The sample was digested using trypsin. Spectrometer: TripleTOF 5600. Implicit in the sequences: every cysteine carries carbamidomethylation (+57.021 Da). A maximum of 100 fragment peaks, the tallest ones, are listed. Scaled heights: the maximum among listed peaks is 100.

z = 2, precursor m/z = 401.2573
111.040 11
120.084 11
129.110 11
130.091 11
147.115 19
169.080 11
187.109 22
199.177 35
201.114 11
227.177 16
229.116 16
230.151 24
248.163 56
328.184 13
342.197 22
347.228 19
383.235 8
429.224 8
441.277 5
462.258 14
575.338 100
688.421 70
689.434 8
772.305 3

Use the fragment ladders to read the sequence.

Precursor m/z 401.2573 at 2+ works out to 800.500 Da neutral mass.

y ions, from the C-terminus, starting at water plus a proton (19.018):
y1 147.115: +128.097 = K
y2 248.163: +101.048 = T
y3 347.228: +99.065 = V
y4 462.258: +115.030 = D
y5 575.338: +113.080 = L/I
y6 688.421: +113.083 = L/I
From the final y ion to the full peptide (MH+): 113.09 = L/I

The peptide assignment is ILIDVTK, for which the calculated mass is 800.501 Da. Caveat: nothing in these steps tells L from I.

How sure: 0.99
Matched peaks: y1 147.115 | a2 199.177 | b2 227.177 | y2-H2O 230.151 | y2 248.163 | y3 347.228 | y4 462.258 | y5 575.338 | y6 688.421